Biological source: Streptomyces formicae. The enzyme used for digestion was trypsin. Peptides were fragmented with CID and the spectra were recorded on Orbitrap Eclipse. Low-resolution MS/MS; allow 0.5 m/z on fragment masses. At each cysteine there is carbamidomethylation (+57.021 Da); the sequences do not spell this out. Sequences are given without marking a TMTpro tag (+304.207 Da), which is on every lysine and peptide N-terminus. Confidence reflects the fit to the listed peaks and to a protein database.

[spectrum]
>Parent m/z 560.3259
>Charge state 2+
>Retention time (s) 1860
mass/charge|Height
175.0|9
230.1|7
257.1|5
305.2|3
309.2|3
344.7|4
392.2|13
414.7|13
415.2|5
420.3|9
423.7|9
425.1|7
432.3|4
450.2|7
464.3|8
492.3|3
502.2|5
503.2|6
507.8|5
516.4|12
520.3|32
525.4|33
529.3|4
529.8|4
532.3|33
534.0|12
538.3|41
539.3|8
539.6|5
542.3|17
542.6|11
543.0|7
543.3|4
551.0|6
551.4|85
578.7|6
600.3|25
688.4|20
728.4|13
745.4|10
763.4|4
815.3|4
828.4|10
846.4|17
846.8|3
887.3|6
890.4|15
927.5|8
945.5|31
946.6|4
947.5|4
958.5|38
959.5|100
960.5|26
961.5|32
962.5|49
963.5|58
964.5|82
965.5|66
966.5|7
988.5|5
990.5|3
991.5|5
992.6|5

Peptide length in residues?
Residues: 8.

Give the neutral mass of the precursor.
Neutral mass: 1118.637 Da; formula: (m/z − 1.00728) × 2.

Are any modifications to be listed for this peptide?
Modifications to report: none.

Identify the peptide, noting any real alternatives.
1) SQPAGTVR, secure

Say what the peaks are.
175.0: y1, 257.1: y2-NH3, 392.2: b1, 415.2: y4-NH3, 432.3: y4, 492.3: a2, 502.2: b2-H2O, 520.3: b2, 551.4: prec-H2O^2, 600.3: y6 or b3-NH3, 688.4: b4, 728.4: y7, 745.4: b5, 828.4: b6-H2O, 846.4: b6, 927.5: b7-H2O, 945.5: b7, 946.6: b7 iso1

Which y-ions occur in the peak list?
y1, y4 and y7.

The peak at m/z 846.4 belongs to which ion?
m/z 846.4 is assigned as b6, that is, the first 6 residues (SQPAGT), charge 1+.

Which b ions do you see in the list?
b1, b2, b4, b5, b6 and b7.

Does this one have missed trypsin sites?
No site was missed.